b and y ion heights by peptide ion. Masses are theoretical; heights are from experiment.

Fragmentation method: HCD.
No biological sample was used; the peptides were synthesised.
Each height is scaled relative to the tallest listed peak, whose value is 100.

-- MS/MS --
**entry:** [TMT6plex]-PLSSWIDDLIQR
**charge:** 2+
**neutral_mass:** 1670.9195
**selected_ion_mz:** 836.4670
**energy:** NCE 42
175.119/48 "y1+"
303.178/11 "y2+"
416.262/8 "y3+"
440.307/20 "b2+"
527.339/22 "b3+"
529.346/100 "y4+"
614.371/32 "b4+"
644.373/62 "y5+"
800.450/28 "b5+"
872.484/5 "y7+"
913.534/6 "b6+"
1028.561/13 "b7+"
1058.563/8 "y8+"
1143.588/39 "b8+"
1145.595/6 "y9+"
1232.627/10 "y10+"
1256.672/5 "b9+"

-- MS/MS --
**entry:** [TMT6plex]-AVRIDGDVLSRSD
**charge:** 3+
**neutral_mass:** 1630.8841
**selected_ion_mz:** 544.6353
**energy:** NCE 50
134.045/10 "y1+"
221.077/11 "y2+"
278.692/18 "b3++"
301.207/45 "b1+"
377.178/4 "y3+"
392.748/29 "b5++"
400.276/28 "b2+"
421.258/5 "b6++"
464.210/14 "y4+"
478.772/100 "b7++"
528.306/7 "b8++"
556.377/2 "b3+"
577.294/12 "y5+"
584.848/2 "b9++"
628.364/9 "b10++"
676.362/24 "y6+"
784.488/2 "b5+"
848.411/12 "y8+"
956.536/10 "b7+"
963.438/4 "y9+"
1076.522/2 "y10+"

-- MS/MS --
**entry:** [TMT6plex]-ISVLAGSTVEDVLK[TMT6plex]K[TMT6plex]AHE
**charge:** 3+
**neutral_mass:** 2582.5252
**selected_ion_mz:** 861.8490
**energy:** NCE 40
285.119/30 "y2+"
343.254/81 "b1+"
430.286/84 "b2+"
529.355/74 "b3+"
535.840/15 "y5++"
592.382/11 "y6++"
641.916/63 "y7++"
642.439/100 "b4+"
699.429/14 "y8++"
713.476/48 "b5+"
770.497/20 "b6+"
813.485/10 "y10++"
857.529/24 "b7+"
936.066/11 "b14++"
958.577/12 "b8+"
1070.672/16 "y5+"
1301.715/21 "b11+"

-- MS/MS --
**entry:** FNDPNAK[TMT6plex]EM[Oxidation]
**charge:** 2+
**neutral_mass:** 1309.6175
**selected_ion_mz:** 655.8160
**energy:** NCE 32
166.053/27 "y1+"
262.119/23 "b2+"
295.096/6 "y2+"
377.146/30 "b3+"
419.221/5 "y5++"
467.747/100 "y6++"
525.260/18 "y7++"
573.293/7 "b8++"
652.354/36 "y3+"
659.278/3 "b6+"
723.391/34 "y4+"
837.434/21 "y5+"
934.487/70 "y6+"
1016.536/8 "b7+"
1049.513/39 "y7+"
1145.579/4 "b8+"

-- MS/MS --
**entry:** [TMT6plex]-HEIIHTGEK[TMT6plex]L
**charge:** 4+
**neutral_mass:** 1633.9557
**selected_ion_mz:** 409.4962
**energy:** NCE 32
132.102/33 "y1+"
184.118/45 "b1++"
248.639/30 "b2++"
287.171/28 "b5+++"
305.182/23 "b3++"
320.854/14 "b6+++"
339.861/17 "b7+++"
361.724/9 "b4++"
367.229/92 "b1+"
382.875/23 "b8+++"
388.739/2 "y5++"
430.253/49 "b5++"
457.269/24 "y6++"
480.777/12 "b6++"
489.360/100 "y2+"
496.272/82 "b2+"
501.961/32 "b9+++"
509.288/18 "b7++"
513.811/8 "y7++"
570.353/4 "y8++"
573.809/23 "b8++"
609.356/69 "b3+"
618.402/25 "y3+"
634.874/2 "y9++"
675.424/51 "y4+"
722.440/81 "b4+"
776.472/24 "y5+"
913.530/4 "y6+"

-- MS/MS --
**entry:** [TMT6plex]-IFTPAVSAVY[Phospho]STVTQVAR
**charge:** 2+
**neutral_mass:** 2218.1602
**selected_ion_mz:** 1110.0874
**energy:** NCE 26
175.119/18 "y1+"
246.156/12 "y2+"
343.254/46 "b1+"
345.224/6 "y3+"
490.323/33 "b2+"
574.331/13 "y5+"
591.370/100 "b3+"
759.460/9 "b5+"
814.906/8 "y15++"
858.529/31 "b6+"
861.479/4 "y8+"
945.561/10 "b7+"
1016.598/5 "b8+"
1104.509/9 "y9+"
1115.666/8 "b9+"
1203.577/6 "y10+"
1274.614/9 "y11+"
1361.646/24 "y12+"
1460.714/4 "y13+"
1628.804/42 "y15+"
1729.852/10 "y16+"
1876.920/9 "y17+"

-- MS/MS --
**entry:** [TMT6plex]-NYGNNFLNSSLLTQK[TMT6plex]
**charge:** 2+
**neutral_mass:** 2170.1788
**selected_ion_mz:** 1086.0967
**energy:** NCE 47
344.213/100 "b1+"
376.276/39 "y1+"
504.334/17 "y2+"
507.276/27 "b2+"
564.298/21 "b3+"
605.382/14 "y3+"
678.341/25 "b4+"
718.466/6 "y4+"
792.384/35 "b5+"
831.550/1 "y5+"
918.582/1 "y6+"
939.452/10 "b6+"
1052.536/2 "b7+"
1166.579/2 "b8+"

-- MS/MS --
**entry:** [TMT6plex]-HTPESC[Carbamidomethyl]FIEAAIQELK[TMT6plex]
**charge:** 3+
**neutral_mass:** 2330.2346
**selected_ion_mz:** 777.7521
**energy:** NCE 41
347.690/23 "b4++"
367.229/19 "b1+"
376.276/100 "y1+"
391.206/12 "b5++"
468.277/41 "b2+"
471.221/47 "b6++"
489.360/58 "y2+"
544.755/40 "b7++"
601.297/6 "b8++"
618.402/44 "y3+"
665.819/10 "b9++"
694.372/14 "b4+"
701.337/3 "b10++"
746.461/43 "y4+"
781.404/16 "b5+"
859.545/18 "y5+"
930.582/11 "y6+"
941.435/19 "b6+"
1001.619/4 "y7+"
1088.503/23 "b7+"
1130.662/4 "y8+"
1201.587/3 "b8+"
1965.020/2 "y15+"

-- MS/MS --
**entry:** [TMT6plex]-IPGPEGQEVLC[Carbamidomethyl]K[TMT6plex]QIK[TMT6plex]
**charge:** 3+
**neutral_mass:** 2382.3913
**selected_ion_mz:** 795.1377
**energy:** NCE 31
343.254/47 "b1+"
376.276/12 "y1+"
830.995/6 "y10++"
944.042/6 "y12++"
1021.079/100 "y14++"

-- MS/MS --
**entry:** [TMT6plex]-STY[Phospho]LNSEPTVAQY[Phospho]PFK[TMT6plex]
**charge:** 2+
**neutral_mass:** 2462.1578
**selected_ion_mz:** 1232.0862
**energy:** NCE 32
317.202/13 "b1+"
376.276/39 "y1+"
418.250/9 "b2+"
620.397/100 "y3+"
661.280/10 "b3+"
774.364/16 "b4+"
863.427/22 "y4+"
888.407/20 "b5+"
975.439/12 "b6+"
991.485/5 "y5+"
1062.522/51 "y6+"
1104.481/62 "b7+"
1161.591/11 "y7+"
1201.534/5 "b8+"
1359.691/45 "y9+"
1401.650/10 "b10+"
1472.687/10 "b11+"
1575.766/7 "y11+"
1600.746/6 "b12+"
1689.809/4 "y12+"
1843.775/7 "b13+"

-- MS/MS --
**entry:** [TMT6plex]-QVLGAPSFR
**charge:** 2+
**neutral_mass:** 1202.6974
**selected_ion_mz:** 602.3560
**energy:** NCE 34
175.119/75 "y1+"
322.187/7 "y2+"
358.229/100 "b1+"
409.219/1 "y3+"
457.297/51 "b2+"
506.272/18 "y4+"
570.381/27 "b3+"
577.309/6 "y5+"
627.403/38 "b4+"
634.331/27 "y6+"
698.440/54 "b5+"
747.415/23 "y7+"
846.483/17 "y8+"
882.525/8 "b7+"

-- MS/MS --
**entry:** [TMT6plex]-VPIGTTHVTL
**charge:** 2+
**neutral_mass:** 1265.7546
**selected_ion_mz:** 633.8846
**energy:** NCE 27
233.150/2 "y2+"
329.239/14 "b1+"
332.218/2 "y3+"
468.279/97 "b7++"
469.277/14 "y4+"
517.813/100 "b8++"
539.375/2 "b3+"
568.337/49 "b9++"
570.325/1 "y5+"
596.397/1 "b4+"
697.445/4 "b5+"
798.492/16 "b6+"
935.551/4 "b7+"
938.531/6 "y9+"